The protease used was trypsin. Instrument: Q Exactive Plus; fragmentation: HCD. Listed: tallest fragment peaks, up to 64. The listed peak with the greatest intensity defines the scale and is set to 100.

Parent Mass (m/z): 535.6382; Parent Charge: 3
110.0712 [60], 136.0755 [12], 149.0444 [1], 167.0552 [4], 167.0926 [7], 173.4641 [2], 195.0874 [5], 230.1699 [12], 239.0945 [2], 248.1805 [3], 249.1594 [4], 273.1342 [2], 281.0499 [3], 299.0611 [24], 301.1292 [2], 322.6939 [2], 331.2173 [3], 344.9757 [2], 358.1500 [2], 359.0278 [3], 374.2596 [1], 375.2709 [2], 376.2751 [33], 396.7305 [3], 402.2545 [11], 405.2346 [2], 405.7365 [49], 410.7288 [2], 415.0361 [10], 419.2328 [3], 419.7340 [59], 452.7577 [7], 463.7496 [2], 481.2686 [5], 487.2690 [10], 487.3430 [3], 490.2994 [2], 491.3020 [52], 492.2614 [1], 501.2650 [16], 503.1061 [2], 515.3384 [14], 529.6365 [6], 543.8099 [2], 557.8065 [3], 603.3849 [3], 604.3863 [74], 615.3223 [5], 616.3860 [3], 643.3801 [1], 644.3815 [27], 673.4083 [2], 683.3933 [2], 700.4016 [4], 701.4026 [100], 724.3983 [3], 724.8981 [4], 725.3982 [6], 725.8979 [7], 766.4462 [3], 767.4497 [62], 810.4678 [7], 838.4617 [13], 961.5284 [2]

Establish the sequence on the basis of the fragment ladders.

The 3+ precursor ion, m/z 535.6382, has neutral mass 1603.893 Da.

y fragments, read from the C-terminus, starting with one water and one proton (19.018):
y1 376.2751: +357.2573 = K(+229.16)
y2 491.3020: +115.0269 = D
y3 604.3863: +113.0843 = L/I
y4 767.4497: +163.0634 = Y
y6 961.5284: +194.0787 = a gap that fits G + H (order open)
Taking the last y ion from MH+ leaves 643.37 = a gap of unknown composition

b fragments, read from the N-terminus, starting with one proton (1.007):
b1 331.2173: +330.2100 = T with the terminal +229.16
b2 402.2545: +71.0372 = A
b3 515.3384: +113.0839 = L/I
b4 644.3815: +129.0431 = E
b5 701.4026: +57.0211 = G
b6 838.4617: +137.0591 = H

Matched to [+229.1629]-TAIEGHYIDK[+229.1629], 1603.898 Da calc. Caveat: nothing in these steps tells L from I.

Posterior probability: 99%
Annotated peaks: 376.2751 -> y1 | 491.3020 -> y2 | 604.3863 -> y3 | 767.4497 -> y4 | 452.7577 -> y5 2+ | 961.5284 -> y6 | 481.2686 -> y6 2+ | 331.2173 -> b1 | 402.2545 -> b2 | 515.3384 -> b3 | 644.3815 -> b4 | 701.4026 -> b5 | 838.4617 -> b6 | 419.7340 -> b6 2+ | 501.2650 -> b7 2+ | 557.8065 -> b8 2+ | 615.3223 -> b9 2+ | 683.3933 -> b5-H2O | 410.7288 -> b6-H2O 2+ | 492.2614 -> b7-H2O 2+ | 374.2596 -> a2 | 487.3430 -> a3 | 616.3860 -> a4 | 673.4083 -> a5 | 810.4678 -> a6 | 529.6365 -> precursor-H2O 3+ | 167.0926 -> internal GH-CO | 195.0874 -> internal GH | 273.1342 -> internal HY-CO | 301.1292 -> internal HY | 358.1500 -> internal GHY | 110.0712 -> immonium H | 136.0755 -> immonium Y | 230.1699 -> whole tag